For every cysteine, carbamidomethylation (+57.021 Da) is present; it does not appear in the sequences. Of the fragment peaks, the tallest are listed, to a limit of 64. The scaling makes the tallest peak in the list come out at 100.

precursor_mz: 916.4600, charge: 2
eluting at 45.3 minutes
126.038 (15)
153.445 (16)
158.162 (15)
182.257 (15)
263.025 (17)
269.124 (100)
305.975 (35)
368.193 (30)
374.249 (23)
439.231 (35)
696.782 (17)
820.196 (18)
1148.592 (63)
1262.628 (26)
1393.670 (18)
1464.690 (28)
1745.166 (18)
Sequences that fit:
1. [Delta:H(2)C(2)]-NQVAMNPTNTVFDAKR, tentative
Measured neutral mass: 1830.905 Da
Identified fragments: y3+ 374.249, y10+ 1148.592, y11+ 1262.628, y12+ 1393.670, y13+ 1464.690, b2+ 269.124, b3+ 368.193, b4+ 439.231

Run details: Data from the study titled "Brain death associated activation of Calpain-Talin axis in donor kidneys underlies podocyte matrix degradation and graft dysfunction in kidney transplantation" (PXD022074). The sample material stems from Homo sapiens. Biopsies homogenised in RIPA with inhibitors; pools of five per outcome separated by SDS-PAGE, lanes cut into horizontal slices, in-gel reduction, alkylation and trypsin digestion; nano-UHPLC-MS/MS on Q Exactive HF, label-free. Experimental condition: run type: fraction series; material: kidney cortex biopsy, pooled; fraction: gel slice 11. Proteolysis was carried out with trypsin. Which instrument? Q Exactive HF.